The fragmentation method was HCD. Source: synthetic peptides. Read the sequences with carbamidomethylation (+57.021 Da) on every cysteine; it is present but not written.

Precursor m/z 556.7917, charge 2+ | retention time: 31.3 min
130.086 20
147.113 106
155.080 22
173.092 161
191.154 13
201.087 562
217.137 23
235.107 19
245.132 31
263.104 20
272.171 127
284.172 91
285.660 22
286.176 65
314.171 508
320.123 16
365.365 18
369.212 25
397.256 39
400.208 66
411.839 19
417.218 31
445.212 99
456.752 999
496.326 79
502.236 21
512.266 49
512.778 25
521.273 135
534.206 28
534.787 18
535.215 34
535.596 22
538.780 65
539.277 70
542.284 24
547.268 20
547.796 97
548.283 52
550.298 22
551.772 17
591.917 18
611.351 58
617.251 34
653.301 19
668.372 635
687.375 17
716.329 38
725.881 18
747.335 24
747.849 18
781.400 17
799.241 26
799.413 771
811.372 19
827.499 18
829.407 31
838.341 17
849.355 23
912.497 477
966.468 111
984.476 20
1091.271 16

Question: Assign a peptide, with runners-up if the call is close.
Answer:
1. AEIMGDVLHK, probability 99%

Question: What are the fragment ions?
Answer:
| m/z | ion |
|---|---|
| 130.086 | y1-NH3+ |
| 147.113 | y1+ |
| 173.092 | a2+ |
| 201.087 | b2+ |
| 217.137 | int IM-CO |
| 245.132 | int IM |
| 284.172 | y2+ |
| 286.176 | a3+ |
| 314.171 | b3+ |
| 397.256 | y3+ |
| 400.208 | y7++ |
| 417.218 | a4+ |
| 445.212 | b4+ |
| 456.752 | y8++ |
| 496.326 | y4+ |
| 502.236 | b5+ |
| 512.266 | y9-H2O++ |
| 521.273 | y9++ |
| 548.283 | precursor-NH3++ |
| 611.351 | y5+ |
| 668.372 | y6+ |
| 716.329 | b7+ |
| 781.400 | y7-H2O+ |
| 799.413 | y7+ |
| 829.407 | b8+ |
| 912.497 | y8+ |
| 966.468 | b9+ |

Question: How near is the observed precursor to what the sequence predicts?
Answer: Calculation gives m/z 556.7921, hence an error of -0.7 ppm.

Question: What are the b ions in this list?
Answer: b2, b3, b4, b5, b7, b8 and b9.